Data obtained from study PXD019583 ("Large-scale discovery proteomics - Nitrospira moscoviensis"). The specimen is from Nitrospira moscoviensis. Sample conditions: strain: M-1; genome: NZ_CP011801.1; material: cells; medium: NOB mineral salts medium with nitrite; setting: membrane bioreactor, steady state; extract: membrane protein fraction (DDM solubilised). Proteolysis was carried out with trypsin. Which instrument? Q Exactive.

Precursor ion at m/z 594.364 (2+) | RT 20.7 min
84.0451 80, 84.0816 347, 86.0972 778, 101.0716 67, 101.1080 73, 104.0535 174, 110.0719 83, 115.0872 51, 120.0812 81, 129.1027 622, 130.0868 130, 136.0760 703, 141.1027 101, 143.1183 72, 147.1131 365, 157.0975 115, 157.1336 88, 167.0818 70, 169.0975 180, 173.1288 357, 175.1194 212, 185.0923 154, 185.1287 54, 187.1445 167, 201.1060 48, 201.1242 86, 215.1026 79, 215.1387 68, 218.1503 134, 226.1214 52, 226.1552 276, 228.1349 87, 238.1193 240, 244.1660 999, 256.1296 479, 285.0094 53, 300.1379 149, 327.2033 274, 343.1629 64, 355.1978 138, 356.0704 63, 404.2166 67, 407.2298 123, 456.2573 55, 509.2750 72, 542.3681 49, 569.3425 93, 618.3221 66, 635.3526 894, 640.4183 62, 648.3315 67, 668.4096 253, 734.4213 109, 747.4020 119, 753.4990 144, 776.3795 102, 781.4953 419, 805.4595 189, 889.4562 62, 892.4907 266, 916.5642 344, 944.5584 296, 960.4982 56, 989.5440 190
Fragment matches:
y1	147.11
y2	244.17
y3	407.23
b3	456.26
b4	569.34
b5	668.41
b6	781.50
b7	944.56
y1-18	129.10
y1-17	130.09
y2-18	226.16
a5	640.42
a6	753.50
a7	916.56
Imm-E-18	84.05
Imm-K-17	84.08
Imm-L/I	86.10
Imm-K	101.11
Imm-Y	136.08
Possible sequences:
1. [Carbamidomethyl]-RIEIVLYPK [35%]
2. RIE[Carbamidomethyl]IVLYPK [30%]
The peaks do not settle the modification site.